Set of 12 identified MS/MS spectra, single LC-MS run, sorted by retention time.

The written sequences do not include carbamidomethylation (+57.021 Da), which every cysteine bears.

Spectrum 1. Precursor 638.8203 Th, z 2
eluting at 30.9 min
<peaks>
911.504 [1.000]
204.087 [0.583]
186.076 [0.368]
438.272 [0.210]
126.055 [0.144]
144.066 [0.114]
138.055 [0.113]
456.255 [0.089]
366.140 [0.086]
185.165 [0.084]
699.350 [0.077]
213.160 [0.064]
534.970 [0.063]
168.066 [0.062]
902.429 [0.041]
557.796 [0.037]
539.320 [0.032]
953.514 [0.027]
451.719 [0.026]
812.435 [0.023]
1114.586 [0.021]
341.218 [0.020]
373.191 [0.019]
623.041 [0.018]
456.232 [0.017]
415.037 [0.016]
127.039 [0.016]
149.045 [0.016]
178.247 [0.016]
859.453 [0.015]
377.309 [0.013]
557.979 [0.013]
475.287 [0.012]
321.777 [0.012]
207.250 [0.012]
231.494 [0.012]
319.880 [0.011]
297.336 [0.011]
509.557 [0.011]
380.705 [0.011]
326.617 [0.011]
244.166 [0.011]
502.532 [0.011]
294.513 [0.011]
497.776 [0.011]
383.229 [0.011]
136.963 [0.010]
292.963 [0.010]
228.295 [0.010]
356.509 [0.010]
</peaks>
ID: VLCT(+365.13)PPPK 0.90
Modified residues: O-linked sugar of composition HexNAc1Hex1 on T4 | Molecular formula: C55H93N11O21S | Protein's organism: Homo sapiens | Precursor neutral mass: 1275.626 Da
Ion assignments: 138.055 HexNAc fragment | 144.066 HexNAc fragment | 168.066 HexNAc-2H2O | 185.165 a(2) | 186.076 HexNAc-H2O | 204.087 HexNAc | 213.160 b(2) | 244.166 y(2) | 341.218 y(3) | 366.140 HexHexNAc | 373.191 b(3) | 438.272 y(4) | 456.232 b(4)-H2O | 456.255 Y0^2 | 539.320 y(5) | 557.796 Y1^2 | 699.350 y(6) | 812.435 y(7) | 911.504 Y0 | 1114.586 Y1

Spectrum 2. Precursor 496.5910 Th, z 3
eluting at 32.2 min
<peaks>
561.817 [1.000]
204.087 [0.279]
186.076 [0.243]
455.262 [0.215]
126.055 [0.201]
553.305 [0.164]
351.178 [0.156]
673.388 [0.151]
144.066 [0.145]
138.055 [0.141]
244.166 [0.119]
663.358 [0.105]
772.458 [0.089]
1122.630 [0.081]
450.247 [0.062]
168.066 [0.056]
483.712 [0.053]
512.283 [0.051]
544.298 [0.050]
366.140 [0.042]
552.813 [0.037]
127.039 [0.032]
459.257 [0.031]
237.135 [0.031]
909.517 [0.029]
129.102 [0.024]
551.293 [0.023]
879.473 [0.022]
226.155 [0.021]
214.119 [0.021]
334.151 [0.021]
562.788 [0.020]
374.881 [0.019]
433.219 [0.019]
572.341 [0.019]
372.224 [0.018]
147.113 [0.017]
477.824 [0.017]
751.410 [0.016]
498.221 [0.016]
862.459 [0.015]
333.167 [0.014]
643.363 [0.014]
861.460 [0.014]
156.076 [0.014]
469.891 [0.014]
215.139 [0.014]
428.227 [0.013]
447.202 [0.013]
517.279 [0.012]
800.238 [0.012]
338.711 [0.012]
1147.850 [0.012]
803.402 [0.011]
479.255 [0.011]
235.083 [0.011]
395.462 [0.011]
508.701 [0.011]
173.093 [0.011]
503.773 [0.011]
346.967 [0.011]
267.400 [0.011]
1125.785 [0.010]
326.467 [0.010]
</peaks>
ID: VNHVTLSQPK, carrying O-linked sugar of composition HexNAc1Hex1 (+365.132 Da) at an undetermined site 0.90
Precursor neutral mass: 1486.751 Da
Ion assignments: 129.102 y(1)-H2O | 138.055 HexNAc fragment | 144.066 HexNAc fragment | 147.113 y(1) | 168.066 HexNAc-2H2O | 186.076 HexNAc-H2O | 204.087 HexNAc | 214.119 b(2) | 215.139 int(TL) | 226.155 y(2)-H2O | 237.135 int(HV) | 244.166 y(2) | 333.167 b(3)-H2O | 334.151 b(3)-NH3 | 351.178 b(3) | 366.140 HexHexNAc | 372.224 y(3) | 374.881 Y0^3 | 433.219 b(4)-NH3 | 450.247 b(4) | 455.262 y(8)^2 | 459.257 y(4) | 503.773 y(9)-NH3^2 | 512.283 y(9)^2 | 551.293 b(5) | 561.817 Y0^2 | 572.341 y(5) | 663.358 Y1^2 | 673.388 y(6) | 751.410 b(7) | 772.458 y(7) | 861.460 b(8)-H2O | 862.459 b(8)-H2O M+1 | 879.473 b(8) | 909.517 y(8) | 1122.630 Y0

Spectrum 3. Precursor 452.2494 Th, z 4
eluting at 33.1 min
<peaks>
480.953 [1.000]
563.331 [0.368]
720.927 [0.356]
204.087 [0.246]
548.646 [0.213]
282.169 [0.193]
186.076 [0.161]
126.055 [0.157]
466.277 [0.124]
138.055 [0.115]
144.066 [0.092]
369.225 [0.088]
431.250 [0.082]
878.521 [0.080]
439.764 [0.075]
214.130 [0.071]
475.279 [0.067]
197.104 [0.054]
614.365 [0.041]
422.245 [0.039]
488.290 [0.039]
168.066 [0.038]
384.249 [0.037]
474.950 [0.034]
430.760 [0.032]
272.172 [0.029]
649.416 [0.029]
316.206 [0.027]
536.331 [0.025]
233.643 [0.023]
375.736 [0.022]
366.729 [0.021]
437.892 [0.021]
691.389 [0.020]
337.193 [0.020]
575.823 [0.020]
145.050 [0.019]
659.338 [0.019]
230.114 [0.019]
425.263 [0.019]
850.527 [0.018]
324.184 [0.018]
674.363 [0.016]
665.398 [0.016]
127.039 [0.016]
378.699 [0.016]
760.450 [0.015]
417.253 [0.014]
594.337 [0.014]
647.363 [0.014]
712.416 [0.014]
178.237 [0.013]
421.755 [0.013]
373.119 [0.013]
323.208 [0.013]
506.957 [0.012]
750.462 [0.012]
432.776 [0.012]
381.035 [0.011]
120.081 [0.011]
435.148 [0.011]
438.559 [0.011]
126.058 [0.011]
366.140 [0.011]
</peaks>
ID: GRPPKLT(+365.13)QPPPPR 0.90
Modified residues: O-linked sugar of composition HexNAc1Hex1 on T7 | Molecular formula: C79H132N22O26 | Protein's organism: Homo sapiens | Precursor neutral mass: 1804.968 Da
Ion assignments: 138.055 HexNAc fragment | 144.066 HexNAc fragment | 168.066 HexNAc-2H2O | 186.076 HexNAc-H2O | 197.104 b(2)-NH3 | 204.087 HexNAc | 214.130 b(2) | 230.114 int(TQ) | 233.643 y(4)^2 | 272.172 y(2) | 282.169 y(5)^2 | 316.206 b(6)-H2O^2 | 323.208 int(PPK) | 366.140 HexHexNAc | 366.729 b(7)-H2O^2 | 369.225 y(3) | 375.736 b(7)^2 | 430.760 b(8)-H2O^2 | 431.250 b(8)-NH3^2 | 439.764 b(8)^2 | 466.277 y(4) | 480.953 Y0^3 | 488.290 b(9)^2 | 536.331 b(5) | 548.646 Y1^3 | 563.331 y(5) | 614.365 y(11)^2 | 649.416 b(6) | 665.398 int(PPKLTQ) | 674.363 y(6)-NH3 | 691.389 y(6) | 720.927 Y0^2 | 750.462 b(7) | 850.527 a(8) | 878.521 b(8)

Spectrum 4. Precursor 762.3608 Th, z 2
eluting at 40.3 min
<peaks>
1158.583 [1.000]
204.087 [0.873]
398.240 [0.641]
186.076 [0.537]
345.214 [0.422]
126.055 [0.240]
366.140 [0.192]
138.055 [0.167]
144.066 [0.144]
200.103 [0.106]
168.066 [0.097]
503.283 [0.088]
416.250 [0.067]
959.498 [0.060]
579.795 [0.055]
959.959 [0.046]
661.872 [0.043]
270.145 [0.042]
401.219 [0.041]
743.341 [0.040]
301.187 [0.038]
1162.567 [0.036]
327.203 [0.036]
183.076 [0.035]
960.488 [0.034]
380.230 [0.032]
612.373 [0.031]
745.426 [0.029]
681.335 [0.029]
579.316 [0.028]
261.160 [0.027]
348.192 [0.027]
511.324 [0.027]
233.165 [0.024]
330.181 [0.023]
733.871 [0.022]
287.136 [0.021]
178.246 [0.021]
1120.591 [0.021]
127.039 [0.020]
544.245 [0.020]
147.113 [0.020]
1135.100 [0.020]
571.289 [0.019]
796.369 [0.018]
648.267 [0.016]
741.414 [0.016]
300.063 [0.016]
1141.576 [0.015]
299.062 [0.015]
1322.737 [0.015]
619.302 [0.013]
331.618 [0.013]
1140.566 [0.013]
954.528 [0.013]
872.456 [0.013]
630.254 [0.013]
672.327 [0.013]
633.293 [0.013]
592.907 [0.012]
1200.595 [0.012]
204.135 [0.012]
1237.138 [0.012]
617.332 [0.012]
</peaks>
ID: AQSMETLPPGK and O-linked sugar of composition HexNAc1Hex1 (+365.132 Da), position not fixed by the fragments 0.90
Precursor neutral mass: 1522.707 Da
Ion assignments: 138.055 HexNAc fragment | 144.066 HexNAc fragment | 147.113 y(1) | 168.066 HexNAc-2H2O | 183.076 b(2)-NH3 | 186.076 HexNAc-H2O | 200.103 b(2) | 204.087 HexNAc | 204.135 y(2) | 287.136 b(3) | 301.187 y(3) | 366.140 HexHexNAc | 380.230 y(4)-H2O | 398.240 y(4) | 511.324 y(5) | 579.795 Y0^2 | 612.373 y(6) | 630.254 b(6)-H2O | 648.267 b(6) | 681.335 Y1^2 | 741.414 y(7) | 743.341 b(7)-H2O | 872.456 y(8) | 1158.583 Y0

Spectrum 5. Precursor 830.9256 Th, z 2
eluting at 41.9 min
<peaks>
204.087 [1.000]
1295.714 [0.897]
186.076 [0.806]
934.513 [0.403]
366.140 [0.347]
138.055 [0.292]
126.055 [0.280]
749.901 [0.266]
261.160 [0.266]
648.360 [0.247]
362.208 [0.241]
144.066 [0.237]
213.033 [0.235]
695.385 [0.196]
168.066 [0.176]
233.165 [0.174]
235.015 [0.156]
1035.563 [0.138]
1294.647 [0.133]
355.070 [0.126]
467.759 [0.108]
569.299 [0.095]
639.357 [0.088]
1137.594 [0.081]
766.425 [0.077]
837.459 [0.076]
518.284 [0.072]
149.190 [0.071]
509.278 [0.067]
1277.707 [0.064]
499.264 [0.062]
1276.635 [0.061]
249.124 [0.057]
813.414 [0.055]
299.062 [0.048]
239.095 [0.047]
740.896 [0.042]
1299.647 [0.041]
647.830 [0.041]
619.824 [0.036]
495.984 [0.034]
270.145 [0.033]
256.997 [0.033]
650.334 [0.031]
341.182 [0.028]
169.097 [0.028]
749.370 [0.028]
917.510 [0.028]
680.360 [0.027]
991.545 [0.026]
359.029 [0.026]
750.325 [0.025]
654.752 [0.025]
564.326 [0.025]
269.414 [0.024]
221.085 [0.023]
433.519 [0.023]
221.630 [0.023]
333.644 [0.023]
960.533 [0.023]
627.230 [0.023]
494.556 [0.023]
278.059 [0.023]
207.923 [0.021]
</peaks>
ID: IFTPAAPVHTNK, carrying O-linked sugar of composition HexNAc1Hex1 (+365.132 Da) at an undetermined site 0.90
Precursor neutral mass: 1659.837 Da
Ion assignments: 138.055 HexNAc fragment | 144.066 HexNAc fragment | 168.066 HexNAc-2H2O | 169.097 int(PA) | 186.076 HexNAc-H2O | 204.087 HexNAc | 233.165 a(2) | 249.124 int(FT) | 261.160 b(2) | 270.145 int(TPA) | 341.182 int(TPAA) | 362.208 b(3) | 366.140 HexHexNAc | 467.759 b(9)^2 | 499.264 y(4) | 509.278 b(10)-H2O^2 | 518.284 b(10)^2 | 648.360 Y0^2 | 695.385 y(6) | 749.901 Y1^2 | 766.425 y(7) | 837.459 y(8) | 934.513 b(9) | 1035.563 b(10) | 1295.714 Y0

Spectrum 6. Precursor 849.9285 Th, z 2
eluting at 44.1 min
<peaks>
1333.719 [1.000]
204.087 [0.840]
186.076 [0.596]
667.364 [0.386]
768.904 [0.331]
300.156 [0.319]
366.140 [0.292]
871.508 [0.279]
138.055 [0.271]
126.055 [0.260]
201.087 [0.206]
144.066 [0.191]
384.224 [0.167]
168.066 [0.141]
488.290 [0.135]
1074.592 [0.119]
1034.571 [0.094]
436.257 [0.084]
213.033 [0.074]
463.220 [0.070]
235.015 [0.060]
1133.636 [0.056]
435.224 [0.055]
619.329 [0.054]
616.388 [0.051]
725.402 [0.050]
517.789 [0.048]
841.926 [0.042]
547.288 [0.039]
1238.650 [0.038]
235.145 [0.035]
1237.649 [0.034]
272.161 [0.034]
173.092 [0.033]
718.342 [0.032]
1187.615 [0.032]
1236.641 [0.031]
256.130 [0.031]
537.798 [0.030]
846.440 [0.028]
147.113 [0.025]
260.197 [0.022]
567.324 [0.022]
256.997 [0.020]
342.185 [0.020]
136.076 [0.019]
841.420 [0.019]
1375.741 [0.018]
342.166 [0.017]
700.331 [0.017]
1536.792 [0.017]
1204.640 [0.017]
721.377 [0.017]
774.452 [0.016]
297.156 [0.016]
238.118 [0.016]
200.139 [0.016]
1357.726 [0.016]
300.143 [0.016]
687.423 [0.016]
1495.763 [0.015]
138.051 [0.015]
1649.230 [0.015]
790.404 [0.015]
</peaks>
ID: AEVYPS(+365.13)AKPMIK 0.90
Modified residues: O-linked sugar of composition HexNAc1Hex1 on S6 | Molecular formula: C75H123N15O27S | Protein's organism: Homo sapiens | Precursor neutral mass: 1697.842 Da
Ion assignments: 136.076 Y immonium | 138.055 HexNAc fragment | 144.066 HexNAc fragment | 147.113 y(1) | 168.066 HexNAc-2H2O | 173.092 a(2) | 186.076 HexNAc-H2O | 200.139 int(AK) | 201.087 b(2) | 204.087 HexNAc | 238.118 int(PSA-H2O) | 256.130 int(PSA) | 260.197 y(2) | 272.161 a(3) | 300.156 b(3) | 342.185 int(PMI) | 366.140 HexHexNAc | 384.224 int(PSAK) | 435.224 a(4) | 436.257 y(8)^2 | 463.220 b(4) | 488.290 y(4) | 517.789 y(9)^2 | 567.324 y(10)^2 | 616.388 y(5) | 667.364 Y0^2 | 687.423 y(6) | 700.331 b(7)-H2O | 718.342 b(7) | 768.904 Y1^2 | 774.452 y(7) | 846.440 b(8) | 871.508 y(8) | 1034.571 y(9) | 1133.636 y(10) | 1187.615 b(11) | 1333.719 Y0 | 1536.792 Y1

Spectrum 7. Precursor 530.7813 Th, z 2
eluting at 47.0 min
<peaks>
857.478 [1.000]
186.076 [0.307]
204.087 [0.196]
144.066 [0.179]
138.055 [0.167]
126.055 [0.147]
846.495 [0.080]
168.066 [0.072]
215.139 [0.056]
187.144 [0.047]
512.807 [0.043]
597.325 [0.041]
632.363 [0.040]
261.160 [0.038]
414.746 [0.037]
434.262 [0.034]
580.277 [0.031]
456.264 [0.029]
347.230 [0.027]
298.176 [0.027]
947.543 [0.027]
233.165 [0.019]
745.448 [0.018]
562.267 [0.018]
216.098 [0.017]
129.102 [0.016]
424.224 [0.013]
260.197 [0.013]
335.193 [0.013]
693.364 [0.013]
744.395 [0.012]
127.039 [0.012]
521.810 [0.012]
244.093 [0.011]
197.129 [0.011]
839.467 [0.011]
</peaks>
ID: IFYSSIK with O-linked sugar of composition HexNAc1 (+203.079 Da); the site is not settled 0.90
Precursor neutral mass: 1059.548 Da
Ion assignments: 129.102 y(1)-H2O | 138.055 HexNAc fragment | 144.066 HexNAc fragment | 168.066 HexNAc-2H2O | 186.076 HexNAc-H2O | 204.087 HexNAc | 233.165 a(2) | 260.197 y(2) | 261.160 b(2) | 347.230 y(3) | 424.224 b(3) | 434.262 y(4) | 580.277 b(5)-H2O | 597.325 y(5) | 693.364 b(6)-H2O | 744.395 y(6) | 857.478 Y0

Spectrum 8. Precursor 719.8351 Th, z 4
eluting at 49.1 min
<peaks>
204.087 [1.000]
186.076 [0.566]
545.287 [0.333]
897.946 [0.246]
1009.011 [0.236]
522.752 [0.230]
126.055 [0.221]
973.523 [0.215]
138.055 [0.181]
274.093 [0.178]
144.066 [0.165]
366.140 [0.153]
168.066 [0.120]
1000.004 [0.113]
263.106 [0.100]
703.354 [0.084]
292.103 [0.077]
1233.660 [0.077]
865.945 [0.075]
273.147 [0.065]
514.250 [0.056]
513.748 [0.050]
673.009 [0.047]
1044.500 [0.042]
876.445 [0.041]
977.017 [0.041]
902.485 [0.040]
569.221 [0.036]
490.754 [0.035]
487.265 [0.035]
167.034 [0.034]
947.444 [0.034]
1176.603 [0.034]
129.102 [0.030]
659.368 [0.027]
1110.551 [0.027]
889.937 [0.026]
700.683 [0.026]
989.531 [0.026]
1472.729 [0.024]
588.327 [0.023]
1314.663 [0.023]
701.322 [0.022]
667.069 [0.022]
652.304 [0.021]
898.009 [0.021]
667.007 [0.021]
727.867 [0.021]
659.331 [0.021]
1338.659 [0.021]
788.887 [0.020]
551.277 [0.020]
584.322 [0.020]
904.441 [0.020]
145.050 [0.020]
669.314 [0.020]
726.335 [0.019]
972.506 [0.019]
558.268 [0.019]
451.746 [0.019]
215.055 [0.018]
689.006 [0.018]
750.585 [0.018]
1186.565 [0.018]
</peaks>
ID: LSLHHAATAAPPM(+15.99)GTPLCR with O-linked sugar of composition HexNAc2Hex1NeuAc1 (+859.307 Da) (unlocalised) 0.90
Precursor neutral mass: 2875.311 Da
Ion assignments: 138.055 HexNAc fragment | 144.066 HexNAc fragment | 168.066 HexNAc-2H2O | 186.076 HexNAc-H2O | 204.087 HexNAc | 273.147 y(4)^2 | 274.093 NeuAc-H2O | 292.103 NeuAc | 366.140 HexHexNAc | 451.746 b(9)^2 | 487.265 b(10)^2 | 490.754 y(9)-CH4SO^2 | 513.748 y(9)-H2O^2 | 514.250 y(9)-H2O^2 M+1 | 522.752 y(9)^2 | 545.287 y(4) | 558.268 y(10)^2 | 584.322 b(12)^2 | 588.327 b(5) | 659.368 b(6) | 673.009 Y0^3 | 703.354 y(6) | 727.867 b(15)-H2O^2 | 902.485 b(9) | 947.444 y(8) | 973.523 b(10) | 1009.011 Y0^2 | 1044.500 y(9) | 1110.551 Y1^2 | 1186.565 y(11) | 1314.663 b(13) | 1472.729 b(15)

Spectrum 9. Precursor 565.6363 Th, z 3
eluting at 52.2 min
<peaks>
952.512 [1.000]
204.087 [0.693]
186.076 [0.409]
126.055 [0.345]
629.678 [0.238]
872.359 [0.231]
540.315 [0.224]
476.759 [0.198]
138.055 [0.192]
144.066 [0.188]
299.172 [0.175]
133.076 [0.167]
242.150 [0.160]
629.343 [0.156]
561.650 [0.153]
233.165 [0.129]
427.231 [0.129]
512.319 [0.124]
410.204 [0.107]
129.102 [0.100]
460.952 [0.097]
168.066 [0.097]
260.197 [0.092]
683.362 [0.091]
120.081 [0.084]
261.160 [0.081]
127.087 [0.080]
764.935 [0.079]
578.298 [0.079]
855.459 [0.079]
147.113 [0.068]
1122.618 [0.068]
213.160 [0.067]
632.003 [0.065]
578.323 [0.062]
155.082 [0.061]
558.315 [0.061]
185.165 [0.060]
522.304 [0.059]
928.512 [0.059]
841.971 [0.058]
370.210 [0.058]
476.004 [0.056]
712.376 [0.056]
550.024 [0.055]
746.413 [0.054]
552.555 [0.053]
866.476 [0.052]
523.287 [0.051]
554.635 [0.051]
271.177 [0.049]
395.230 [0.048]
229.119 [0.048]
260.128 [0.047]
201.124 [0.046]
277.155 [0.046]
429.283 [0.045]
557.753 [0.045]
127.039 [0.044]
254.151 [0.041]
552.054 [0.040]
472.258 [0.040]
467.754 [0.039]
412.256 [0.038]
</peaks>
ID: LQQGIPPS(+203.08)GPAGELK 0.90
Modified residues: O-linked sugar of composition HexNAc1 on S8 | Molecular formula: C74H123N19O26 | Protein's organism: Homo sapiens | Precursor neutral mass: 1693.887 Da
Ion assignments: 127.087 int(GP-CO) | 129.102 y(1)-H2O | 138.055 HexNAc fragment | 144.066 HexNAc fragment | 147.113 y(1) | 155.082 int(GP) | 168.066 HexNAc-2H2O | 186.076 HexNAc-H2O | 204.087 HexNAc | 242.150 b(2) | 260.197 y(2) | 299.172 int(QGI) | 370.210 b(3) | 395.230 int(IPPS) | 410.204 b(4)-NH3 | 427.231 b(4) | 467.754 y(10)-H2O^2 | 476.759 y(10)^2 | 512.319 a(5) | 522.304 b(5)-H2O | 523.287 b(5)-NH3 | 540.315 b(5) | 746.413 Y0^2 | 855.459 y(9) | 952.512 y(10) | 1122.618 y(12)

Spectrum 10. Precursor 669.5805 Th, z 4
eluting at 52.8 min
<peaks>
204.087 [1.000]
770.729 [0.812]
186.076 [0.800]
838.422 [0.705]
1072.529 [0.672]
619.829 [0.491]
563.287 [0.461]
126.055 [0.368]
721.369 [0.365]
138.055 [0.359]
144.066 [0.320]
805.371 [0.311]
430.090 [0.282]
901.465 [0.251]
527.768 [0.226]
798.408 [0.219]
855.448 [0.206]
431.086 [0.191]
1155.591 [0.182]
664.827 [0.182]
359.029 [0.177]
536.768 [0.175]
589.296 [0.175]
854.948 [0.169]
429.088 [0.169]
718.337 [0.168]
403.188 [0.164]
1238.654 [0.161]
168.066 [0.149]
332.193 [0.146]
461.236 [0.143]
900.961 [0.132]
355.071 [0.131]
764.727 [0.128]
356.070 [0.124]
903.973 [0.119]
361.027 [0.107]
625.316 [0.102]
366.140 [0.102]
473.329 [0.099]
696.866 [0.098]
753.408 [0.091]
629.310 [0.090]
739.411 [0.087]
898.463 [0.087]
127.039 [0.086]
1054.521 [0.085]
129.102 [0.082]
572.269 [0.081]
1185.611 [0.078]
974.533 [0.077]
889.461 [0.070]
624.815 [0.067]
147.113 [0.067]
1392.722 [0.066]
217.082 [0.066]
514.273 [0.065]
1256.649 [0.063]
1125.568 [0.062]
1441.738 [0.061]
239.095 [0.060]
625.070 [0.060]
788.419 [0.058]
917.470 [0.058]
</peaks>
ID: SSSSRTPLTHALPGLSEQEGQK plus O-linked sugar of composition HexNAc1Hex1 (+365.132 Da), site not determined 0.90
Precursor neutral mass: 2674.293 Da
Ion assignments: 129.102 y(1)-H2O | 138.055 HexNAc fragment | 144.066 HexNAc fragment | 147.113 y(1) | 168.066 HexNAc-2H2O | 186.076 HexNAc-H2O | 204.087 HexNAc | 217.082 int(SE) | 332.193 y(3) | 366.140 HexHexNAc | 403.188 y(7)^2 | 461.236 y(4) | 527.768 b(10)^2 | 536.768 y(10)^2 | 563.287 b(11)^2 | 572.269 y(5)-NH3 | 589.296 y(5) | 619.829 b(12)^2 | 696.866 b(14)^2 | 718.337 y(6) | 753.408 b(15)^2 | 770.729 Y0^3 | 798.408 b(8)-H2O | 805.371 y(7) | 838.422 Y1^3 | 917.470 b(9) | 1054.521 b(10) | 1072.529 y(10) | 1125.568 b(11) | 1155.591 Y0^2 | 1185.611 y(11) | 1238.654 b(12) | 1256.649 y(12) | 1392.722 b(14)

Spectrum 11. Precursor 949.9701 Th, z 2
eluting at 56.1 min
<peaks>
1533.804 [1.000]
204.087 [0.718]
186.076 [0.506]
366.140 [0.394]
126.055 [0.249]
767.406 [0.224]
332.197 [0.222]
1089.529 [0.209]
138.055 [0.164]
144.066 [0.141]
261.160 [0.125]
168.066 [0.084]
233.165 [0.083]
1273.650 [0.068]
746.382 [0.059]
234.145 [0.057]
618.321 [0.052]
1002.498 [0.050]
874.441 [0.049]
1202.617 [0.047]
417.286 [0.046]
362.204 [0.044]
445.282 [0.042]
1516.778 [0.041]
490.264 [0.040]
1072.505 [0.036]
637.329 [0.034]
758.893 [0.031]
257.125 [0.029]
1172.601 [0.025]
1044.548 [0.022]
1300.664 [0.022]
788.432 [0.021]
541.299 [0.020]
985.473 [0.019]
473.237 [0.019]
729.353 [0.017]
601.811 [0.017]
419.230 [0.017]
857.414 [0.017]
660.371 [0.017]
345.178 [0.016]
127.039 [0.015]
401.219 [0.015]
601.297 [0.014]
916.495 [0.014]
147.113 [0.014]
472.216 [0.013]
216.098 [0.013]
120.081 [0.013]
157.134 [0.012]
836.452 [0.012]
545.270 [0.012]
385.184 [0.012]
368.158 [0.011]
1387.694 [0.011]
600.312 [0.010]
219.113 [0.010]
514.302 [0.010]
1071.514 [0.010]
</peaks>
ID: IFAISQQQQQQSK and O-linked sugar of composition HexNAc1Hex1 (+365.132 Da), position not fixed by the fragments 0.90
Precursor neutral mass: 1897.926 Da
Ion assignments: 120.081 F immonium | 138.055 HexNAc fragment | 144.066 HexNAc fragment | 147.113 y(1) | 168.066 HexNAc-2H2O | 186.076 HexNAc-H2O | 204.087 HexNAc | 216.098 int(SQ) | 219.113 int(FA) | 233.165 a(2) | 234.145 y(2) | 257.125 int(QQ) | 261.160 b(2) | 332.197 b(3) | 345.178 y(3)-NH3 | 362.204 y(3) | 366.140 HexHexNAc | 385.184 int(QQQ) | 417.286 a(4) | 419.230 int(FAIS) | 445.282 b(4) | 472.216 int(SQQQ) | 473.237 y(4)-NH3 | 490.264 y(4) | 514.302 b(5)-H2O | 545.270 y(9)^2 | 600.312 y(5)-H2O | 601.297 y(5)-NH3 | 601.811 y(10)^2 | 618.321 y(5) | 637.329 y(11)^2 | 660.371 b(6) | 729.353 y(6)-NH3 | 746.382 y(6) | 767.406 Y0^2 | 788.432 b(7) | 857.414 y(7)-NH3 | 874.441 y(7) | 916.495 b(8) | 985.473 y(8)-NH3 | 1002.498 y(8) | 1044.548 b(9) | 1071.514 y(9)-H2O | 1072.505 y(9)-NH3 | 1089.529 y(9) | 1172.601 b(10) | 1202.617 y(10) | 1273.650 y(11) | 1300.664 b(11) | 1387.694 b(12) | 1533.804 Y0

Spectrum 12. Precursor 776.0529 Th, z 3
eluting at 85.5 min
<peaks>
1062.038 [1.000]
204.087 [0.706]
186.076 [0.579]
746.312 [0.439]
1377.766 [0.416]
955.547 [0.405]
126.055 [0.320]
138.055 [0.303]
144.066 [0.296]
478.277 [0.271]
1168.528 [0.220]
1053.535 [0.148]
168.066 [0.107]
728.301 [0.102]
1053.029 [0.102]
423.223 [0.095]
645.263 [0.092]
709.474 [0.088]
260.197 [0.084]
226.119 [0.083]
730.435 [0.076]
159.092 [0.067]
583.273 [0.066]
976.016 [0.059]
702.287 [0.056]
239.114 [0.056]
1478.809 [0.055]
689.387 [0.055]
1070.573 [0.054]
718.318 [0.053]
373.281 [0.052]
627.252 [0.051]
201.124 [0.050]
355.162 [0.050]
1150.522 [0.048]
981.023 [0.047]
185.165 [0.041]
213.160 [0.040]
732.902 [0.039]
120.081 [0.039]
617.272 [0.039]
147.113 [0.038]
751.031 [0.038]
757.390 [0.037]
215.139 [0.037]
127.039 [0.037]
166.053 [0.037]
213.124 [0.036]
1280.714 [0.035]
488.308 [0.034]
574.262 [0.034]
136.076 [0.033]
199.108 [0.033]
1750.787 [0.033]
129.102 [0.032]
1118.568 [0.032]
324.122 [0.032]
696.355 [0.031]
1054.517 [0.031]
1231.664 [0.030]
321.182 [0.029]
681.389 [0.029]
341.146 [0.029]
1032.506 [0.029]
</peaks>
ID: GDSFTHTPPLDPQELDILK and O-linked sugar of composition HexNAc1 (+203.079 Da), position not fixed by the fragments 0.90
Precursor neutral mass: 2325.137 Da
Ion assignments: 120.081 F immonium | 129.102 y(1)-H2O | 138.055 HexNAc fragment | 144.066 HexNAc fragment | 147.113 y(1) | 168.066 HexNAc-2H2O | 186.076 HexNAc-H2O | 199.108 int(TP) | 204.087 HexNAc | 226.119 int(PQ) | 239.114 int(TH) | 260.197 y(2) | 341.146 int(DPQ) | 355.162 int(PQE) | 373.281 y(3) | 423.223 int(PPLD) | 478.277 y(8)^2 | 488.308 y(4) | 583.273 int(PQELD) | 617.272 a(6) | 627.252 b(6)-H2O | 645.263 b(6) | 689.387 y(12)^2 | 696.355 int(PQELDI) | 718.318 a(7) | 728.301 b(7)-H2O | 730.435 y(6) | 746.312 b(7) | 955.547 y(8) | 976.016 y(17)^2 | 1062.038 Y0^2 | 1070.573 y(9) | 1150.522 b(11)-H2O | 1168.528 b(11) | 1280.714 y(11) | 1377.766 y(12) | 1478.809 y(13) | 1750.787 b(16)

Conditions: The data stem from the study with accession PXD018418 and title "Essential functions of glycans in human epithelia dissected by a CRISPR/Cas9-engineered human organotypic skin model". Sample organism: Homo sapiens. Human N/TERT-1 keratinocytes, used to build CRISPR/Cas9-engineered organotypic skin tissues, were profiled for O-GalNAc glycoproteome. Digests were desialylated, enriched by Jacalin lectin weak affinity chromatography and fractionated at high pH before ETD/HCD analysis. Cell lysis in RapiGest, reduction/alkylation, trypsin/chymotrypsin/Glu-C digestion, C18 cleanup, neuraminidase, Jacalin LWAC enrichment of O-GalNAc glycopeptides, high-pH reversed-phase fractionation; Orbitrap Fusion Lumos with ETD/HCD. Conditions of this sample: run type: fraction series; strain: N/TERT-1 keratinocytes; material: cells; medium: Keratinocyte Serum-free Medium; extract: Jacalin LWAC O-GalNAc glycopeptide enrichment after neuraminidase; fraction: high pH fraction 3. The enzyme used for digestion was trypsin. The mass spectrometer used for acquisition was Orbitrap Fusion Lumos.